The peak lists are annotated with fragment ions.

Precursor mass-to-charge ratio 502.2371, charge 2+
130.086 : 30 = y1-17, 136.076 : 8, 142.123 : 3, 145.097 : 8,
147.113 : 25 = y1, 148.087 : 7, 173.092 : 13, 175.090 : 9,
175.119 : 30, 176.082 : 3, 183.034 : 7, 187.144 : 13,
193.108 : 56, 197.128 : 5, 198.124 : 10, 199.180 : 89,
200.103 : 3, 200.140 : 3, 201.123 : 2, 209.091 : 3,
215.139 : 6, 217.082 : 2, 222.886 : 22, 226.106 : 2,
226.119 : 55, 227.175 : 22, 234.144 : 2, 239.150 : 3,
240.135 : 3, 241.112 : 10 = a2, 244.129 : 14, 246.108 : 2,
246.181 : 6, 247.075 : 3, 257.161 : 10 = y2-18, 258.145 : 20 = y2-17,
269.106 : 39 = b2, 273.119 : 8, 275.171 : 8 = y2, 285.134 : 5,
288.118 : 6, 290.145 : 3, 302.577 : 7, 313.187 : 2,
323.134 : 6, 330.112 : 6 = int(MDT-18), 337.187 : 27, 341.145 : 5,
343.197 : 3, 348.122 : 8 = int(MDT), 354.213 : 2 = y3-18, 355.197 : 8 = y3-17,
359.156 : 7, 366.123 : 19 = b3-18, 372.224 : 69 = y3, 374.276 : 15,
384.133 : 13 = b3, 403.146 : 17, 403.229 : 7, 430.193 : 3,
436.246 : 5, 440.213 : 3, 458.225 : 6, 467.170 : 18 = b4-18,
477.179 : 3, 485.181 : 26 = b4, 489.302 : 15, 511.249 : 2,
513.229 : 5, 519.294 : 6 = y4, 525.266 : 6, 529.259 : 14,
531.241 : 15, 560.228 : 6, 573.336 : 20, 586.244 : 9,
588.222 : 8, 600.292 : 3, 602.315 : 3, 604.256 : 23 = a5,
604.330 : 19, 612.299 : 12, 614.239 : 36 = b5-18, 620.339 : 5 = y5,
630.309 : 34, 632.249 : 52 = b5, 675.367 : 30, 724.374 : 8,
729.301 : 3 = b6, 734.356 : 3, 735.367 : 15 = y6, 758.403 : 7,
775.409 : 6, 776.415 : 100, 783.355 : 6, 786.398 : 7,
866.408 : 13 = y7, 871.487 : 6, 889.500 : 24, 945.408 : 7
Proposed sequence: HMDTFPQK
How sure: very high, 99%
PTMs: none; Chemical formula: C44H66N12O13S; Precursor error: +0.3 ppm; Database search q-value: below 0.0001; Organism: Cajanus cajan; Observed mass: 1002.460 Da

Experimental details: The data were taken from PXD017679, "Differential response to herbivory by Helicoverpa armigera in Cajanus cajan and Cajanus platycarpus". Sample: Cajanus cajan. Leaf protein extraction, FASP digestion with trypsin, C18 stage-tip cleanup, LC-MS/MS on Q Exactive HF. For digestion, trypsin was used. The instrument used was Q Exactive HF.